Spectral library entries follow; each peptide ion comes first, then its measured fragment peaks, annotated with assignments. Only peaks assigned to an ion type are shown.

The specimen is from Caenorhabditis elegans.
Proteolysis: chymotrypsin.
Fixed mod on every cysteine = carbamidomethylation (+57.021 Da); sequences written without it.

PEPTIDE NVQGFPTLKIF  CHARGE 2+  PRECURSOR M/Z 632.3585
120.081 13 imm. F
166.086 7 y1
186.124 100 a2
214.119 25 b2
279.171 8 y2
285.156 2 int(VQG)
294.182 18 int(PTL-H2O)
302.150 5 int(GFP)
312.192 16 int(PTL)
324.167 3 b3-H2O
333.156 12 int(QGF)
342.177 11 b3
343.234 3 int(TLK)
346.177 2 int(FPT)
355.271 2 int(LKI)
382.172 3 b4-NH3
399.199 9 b4
403.198 3 int(GFPT)
407.266 18 y3
440.287 45 int(PTLK)
456.319 3 int(TLKI)
518.272 5 a5
520.350 6 y4
529.241 6 b5-NH3
546.267 3 b5
553.372 27 int(PTLKI)
621.398 3 y5
700.438 7 y6-H2O
718.450 35 y6
840.427 2 b8-NH3
865.518 3 y7
922.541 6 y8
1032.588 5 y9-H2O
1050.598 5 y9
ID confidence: very strong, 99%

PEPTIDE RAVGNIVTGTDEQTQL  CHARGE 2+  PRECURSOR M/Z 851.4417
159.076 4 int(TG)
212.103 10 int(QT-H2O)
228.145 5 b2
230.113 37 int(QT)
240.098 6 int(EQ-H2O)
242.150 39 y2-H2O
245.076 11 int(DE)
258.108 3 int(EQ)
260.160 10 y2
299.218 5 a3
327.214 9 b3
340.162 8 int(QTQ-H2O)
344.182 8 y3-NH3
346.125 3 int(TDE)
358.172 3 int(QTQ)
361.208 8 y3
373.135 5 int(DEQ)
375.151 7 int(TGTD)
403.147 5 int(GTDE)
406.242 5 b8²⁺
425.749 4 b9-H2O²⁺
471.257 4 y4-H2O
474.185 5 int(TDEQ)
498.279 17 b5
533.786 5 b11-H2O²⁺
583.368 41 a6
594.339 4 b6-NH3
598.305 5 b12-H2O²⁺
611.363 44 b6
682.437 48 a7
693.402 3 b7-NH3
710.432 100 b7
783.484 21 a8
793.470 8 b8-H2O
811.480 53 b8
840.505 3 a9
868.501 17 b9
941.553 16 a10
951.539 7 b10-H2O
969.550 22 b10
1066.569 7 b11-H2O
1067.547 10 b11-NH3
1084.576 97 b11
1185.620 21 a12
1195.614 5 b12-H2O
1196.592 6 b12-NH3
1213.619 73 b12
1313.684 36 a13
1341.678 45 b13
1414.731 33 a14
1424.719 18 b14-H2O
1442.726 15 b14
ID confidence: very strong, 99%

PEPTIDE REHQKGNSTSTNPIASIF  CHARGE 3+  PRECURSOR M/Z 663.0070
166.086 5 y1
173.129 6 int(SI-CO)
183.149 8 int(PI-CO)
201.124 3 int(SI)
211.144 3 int(PI)
279.171 3 y2
282.182 2 int(PIA)
286.151 2 b2
325.188 1 int(NPI)
423.211 3 b3
551.269 5 b4
679.363 2 b5
710.342 1 b13-H2O²⁺
850.426 1 b7
1038.508 3 b9
1107.530 2 b10-H2O
1125.543 2 b10
1208.579 7 b11-H2O
1226.589 7 b11
1312.637 3 a12
1322.622 13 b12-H2O
1323.605 1 b12-NH3
1340.632 100 b12
1420.667 3 b13-NH3
1437.686 9 b13
1522.772 5 a14
1533.747 2 b14-NH3
1550.767 5 b14
1621.806 2 b15
1690.829 7 b16-H2O
1708.837 2 b16
ID confidence: very strong, 99%

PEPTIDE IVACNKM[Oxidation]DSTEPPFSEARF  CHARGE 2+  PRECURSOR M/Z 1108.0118
185.165 7 a2
204.080 2 int(AC-CO)
213.160 11 b2
232.075 6 int(AC)
243.145 4 int(NK)
275.081 2 int(CN)
284.197 4 b3
305.161 1 y2-NH3
322.189 2 y2
346.117 2 int(ACN)
393.225 12 y3
403.176 2 int(CNK)
474.215 2 int(ACNK)
522.268 2 y4
541.240 1 b5-NH3
609.300 7 y5
686.367 1 b6
756.367 2 y6
769.404 2 b7-CH4SO
853.421 11 y7
884.431 3 b8-CH4SO
932.465 4 y8-H2O
933.449 13 y8-NH3
950.474 100 y8
1061.503 3 y9-H2O
1079.519 7 y9
1180.564 10 y10
1201.546 3 b11-CH4SO
1249.579 1 y11-H2O
1265.545 2 b11
1267.598 22 y11
1364.616 2 y12-H2O
1382.624 16 y12
1465.659 24 y13-CH4SO
1529.657 4 y13
1593.750 5 y14-CH4SO
1707.801 5 y15-CH4SO
1938.873 5 y17-CH4SO
ID confidence: very strong, 99%